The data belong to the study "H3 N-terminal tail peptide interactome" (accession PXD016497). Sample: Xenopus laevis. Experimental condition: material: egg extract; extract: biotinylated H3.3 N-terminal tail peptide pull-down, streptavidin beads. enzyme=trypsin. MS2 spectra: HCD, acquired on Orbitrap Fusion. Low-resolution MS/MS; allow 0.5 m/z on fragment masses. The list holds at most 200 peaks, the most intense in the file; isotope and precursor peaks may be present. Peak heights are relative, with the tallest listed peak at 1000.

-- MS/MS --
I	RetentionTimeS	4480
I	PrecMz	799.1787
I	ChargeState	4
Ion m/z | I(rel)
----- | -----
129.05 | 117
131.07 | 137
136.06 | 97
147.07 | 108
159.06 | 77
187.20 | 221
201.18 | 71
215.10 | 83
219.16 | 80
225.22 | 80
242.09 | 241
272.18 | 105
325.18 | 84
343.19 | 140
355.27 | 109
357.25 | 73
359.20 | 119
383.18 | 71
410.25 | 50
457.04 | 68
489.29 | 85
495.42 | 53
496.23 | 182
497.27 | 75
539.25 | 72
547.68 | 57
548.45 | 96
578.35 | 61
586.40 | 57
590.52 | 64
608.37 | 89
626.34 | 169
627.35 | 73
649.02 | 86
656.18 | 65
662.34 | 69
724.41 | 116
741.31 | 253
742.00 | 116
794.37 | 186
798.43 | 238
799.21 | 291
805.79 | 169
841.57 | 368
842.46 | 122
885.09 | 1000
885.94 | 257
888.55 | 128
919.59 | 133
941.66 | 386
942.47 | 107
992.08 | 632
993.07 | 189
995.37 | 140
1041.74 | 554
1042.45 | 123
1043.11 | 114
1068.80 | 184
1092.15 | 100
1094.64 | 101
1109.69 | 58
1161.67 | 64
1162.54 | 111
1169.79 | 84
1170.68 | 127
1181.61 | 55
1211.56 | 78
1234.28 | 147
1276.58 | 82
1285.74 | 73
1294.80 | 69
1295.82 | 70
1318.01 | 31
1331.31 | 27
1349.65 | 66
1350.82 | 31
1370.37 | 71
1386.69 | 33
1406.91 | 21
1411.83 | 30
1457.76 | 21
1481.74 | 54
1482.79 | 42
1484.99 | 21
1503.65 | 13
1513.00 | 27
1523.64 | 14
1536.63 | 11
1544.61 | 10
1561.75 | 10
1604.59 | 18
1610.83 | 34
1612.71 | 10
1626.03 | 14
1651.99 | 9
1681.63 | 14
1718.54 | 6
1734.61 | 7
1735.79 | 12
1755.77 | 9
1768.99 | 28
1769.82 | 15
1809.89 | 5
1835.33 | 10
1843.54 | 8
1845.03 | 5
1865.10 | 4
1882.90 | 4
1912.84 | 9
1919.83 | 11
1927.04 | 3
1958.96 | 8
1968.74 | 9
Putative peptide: (pyro)-QDGSLSSRAATDLLLAWNPICLGLVEGIIGK
Chance of being right: 35%
Assigned peaks: 941.66 = b18^2 or y27^3 | 841.57 = y16^2 | 1068.80 = y20^2 | 147.07 = y1 | 1370.37 = a14 | 656.18 = y13^2 | 1181.61 = y23-18^2